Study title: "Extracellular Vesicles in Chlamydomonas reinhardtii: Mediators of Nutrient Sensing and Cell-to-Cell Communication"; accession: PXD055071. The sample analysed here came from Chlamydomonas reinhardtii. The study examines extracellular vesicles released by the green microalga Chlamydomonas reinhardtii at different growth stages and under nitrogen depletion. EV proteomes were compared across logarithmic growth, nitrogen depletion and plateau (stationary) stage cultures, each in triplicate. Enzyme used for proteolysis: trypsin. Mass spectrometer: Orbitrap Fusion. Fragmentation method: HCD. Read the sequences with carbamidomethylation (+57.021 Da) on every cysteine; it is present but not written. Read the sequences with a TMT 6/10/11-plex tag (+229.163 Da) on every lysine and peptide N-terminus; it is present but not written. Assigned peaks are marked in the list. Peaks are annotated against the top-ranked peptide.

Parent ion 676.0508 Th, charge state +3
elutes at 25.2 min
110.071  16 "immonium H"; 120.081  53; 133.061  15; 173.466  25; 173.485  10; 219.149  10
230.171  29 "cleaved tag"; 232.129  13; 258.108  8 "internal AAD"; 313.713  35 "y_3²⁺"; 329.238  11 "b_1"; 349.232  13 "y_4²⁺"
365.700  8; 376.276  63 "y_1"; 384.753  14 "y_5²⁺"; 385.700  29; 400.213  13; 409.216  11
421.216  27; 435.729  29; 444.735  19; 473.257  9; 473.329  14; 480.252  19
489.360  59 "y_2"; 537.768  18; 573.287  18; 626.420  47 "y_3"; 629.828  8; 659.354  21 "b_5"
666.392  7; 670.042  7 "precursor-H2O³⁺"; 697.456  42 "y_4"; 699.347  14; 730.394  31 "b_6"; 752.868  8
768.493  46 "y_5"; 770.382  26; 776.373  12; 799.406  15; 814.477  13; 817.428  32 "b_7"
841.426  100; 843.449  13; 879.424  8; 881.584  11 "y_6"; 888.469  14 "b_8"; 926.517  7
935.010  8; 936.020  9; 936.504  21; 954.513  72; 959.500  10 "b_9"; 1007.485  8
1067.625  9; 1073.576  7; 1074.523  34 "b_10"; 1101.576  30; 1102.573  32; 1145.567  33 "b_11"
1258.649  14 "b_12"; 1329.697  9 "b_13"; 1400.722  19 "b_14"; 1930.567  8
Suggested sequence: VASGDASAADALAAHLK
P(correct): 99%
Not ruled out: none found
Elemental formula: C82[13C]8H150N22[15N]2O28
Backbone bonds with an ion: 13 of 16
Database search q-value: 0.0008
Protein: Elongation factor 3 (CHLRE_04g222700v5, A8ISZ1)
Residues whose order the peaks leave open: A2-D5